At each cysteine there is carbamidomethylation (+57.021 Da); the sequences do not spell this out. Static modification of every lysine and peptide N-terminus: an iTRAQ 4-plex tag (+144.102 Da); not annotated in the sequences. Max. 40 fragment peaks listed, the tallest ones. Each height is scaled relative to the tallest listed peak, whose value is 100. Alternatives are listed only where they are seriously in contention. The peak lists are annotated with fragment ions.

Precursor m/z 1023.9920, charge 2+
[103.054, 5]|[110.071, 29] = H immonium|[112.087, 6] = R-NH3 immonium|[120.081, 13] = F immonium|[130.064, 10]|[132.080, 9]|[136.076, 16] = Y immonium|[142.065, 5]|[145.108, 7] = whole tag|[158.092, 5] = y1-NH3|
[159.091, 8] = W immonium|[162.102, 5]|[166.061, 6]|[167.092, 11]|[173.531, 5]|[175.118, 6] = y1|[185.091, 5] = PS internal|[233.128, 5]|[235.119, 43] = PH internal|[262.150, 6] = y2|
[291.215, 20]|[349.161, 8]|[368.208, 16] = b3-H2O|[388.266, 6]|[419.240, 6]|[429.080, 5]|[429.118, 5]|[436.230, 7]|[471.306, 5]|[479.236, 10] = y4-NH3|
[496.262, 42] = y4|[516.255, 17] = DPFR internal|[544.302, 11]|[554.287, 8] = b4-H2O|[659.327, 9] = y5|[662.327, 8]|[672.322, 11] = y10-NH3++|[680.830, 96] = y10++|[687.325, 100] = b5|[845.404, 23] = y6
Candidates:
1. GPSWDPFRDWYPHSR - 90%
Formula: C93[13C]3H127N26[15N]O24; Mass error: +3.7 ppm; Matched intensity: 77%; Cleavages seen: 6 of 14; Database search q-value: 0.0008; Organism: Homo sapiens; Measured neutral mass: 2045.969 Da; Order not fixed by the main ion series: G1-D5, P6-D9, P12-H13

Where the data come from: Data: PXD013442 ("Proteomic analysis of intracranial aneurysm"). The sample originates from Homo sapiens. Sample details: material: brain vessel tissue; groups in itraq mix: control and three intracranial aneurysm subgroups (pooled). Cleavage enzyme: trypsin. Data were collected with HCD fragmentation on LTQ Orbitrap.